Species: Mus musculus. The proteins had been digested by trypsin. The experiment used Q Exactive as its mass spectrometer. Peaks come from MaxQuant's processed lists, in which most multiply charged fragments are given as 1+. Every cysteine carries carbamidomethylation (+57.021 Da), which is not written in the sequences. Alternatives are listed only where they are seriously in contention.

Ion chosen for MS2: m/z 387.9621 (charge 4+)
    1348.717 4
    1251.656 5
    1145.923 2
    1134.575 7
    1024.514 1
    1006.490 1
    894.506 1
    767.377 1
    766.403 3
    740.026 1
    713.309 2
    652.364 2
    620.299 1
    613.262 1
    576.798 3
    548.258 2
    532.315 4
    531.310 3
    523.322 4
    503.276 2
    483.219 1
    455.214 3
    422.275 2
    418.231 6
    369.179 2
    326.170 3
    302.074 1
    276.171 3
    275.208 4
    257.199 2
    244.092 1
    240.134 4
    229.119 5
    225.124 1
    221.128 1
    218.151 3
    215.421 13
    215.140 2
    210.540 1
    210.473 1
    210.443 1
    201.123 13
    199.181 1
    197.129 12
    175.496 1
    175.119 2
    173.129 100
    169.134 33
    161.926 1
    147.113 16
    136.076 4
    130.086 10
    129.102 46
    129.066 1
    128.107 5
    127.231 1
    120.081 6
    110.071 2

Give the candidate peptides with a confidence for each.
* SLPVEEKNETFKK	99%

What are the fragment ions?
immonium F 120.081; y1-H2O 129.102; y1-NH3 130.086; y1 147.113; int(PV-CO) 169.134; a2 173.129; int(PV) 197.129; b2 201.123; int(VE) 229.119; int(NE) 244.092; y2-H2O 257.199; y2 275.208; int(FK) 276.171; int(PVE) 326.170; y3 422.275; int(PVEE) 455.214; y8-H2O++ 503.276; y4 523.322; y9++ 576.798; y5 652.364; y6 766.403; y7 894.506; y9-H2O 1134.575; y10 1251.656; y11 1348.717

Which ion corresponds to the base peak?
The peak at m/z 173.129 belongs to a2, i.e. the first 2 residues (SL), charge 1+, minus CO.

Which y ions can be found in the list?
y1, y2, y3, y4, y5, y6, y7, y9, y10 and y11.

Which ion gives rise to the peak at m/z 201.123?
Peak m/z 201.123 -> b2: the first 2 residues (SL), charge 1+.

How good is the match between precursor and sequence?
We calculate m/z 387.9622, so the error is -0.1 ppm.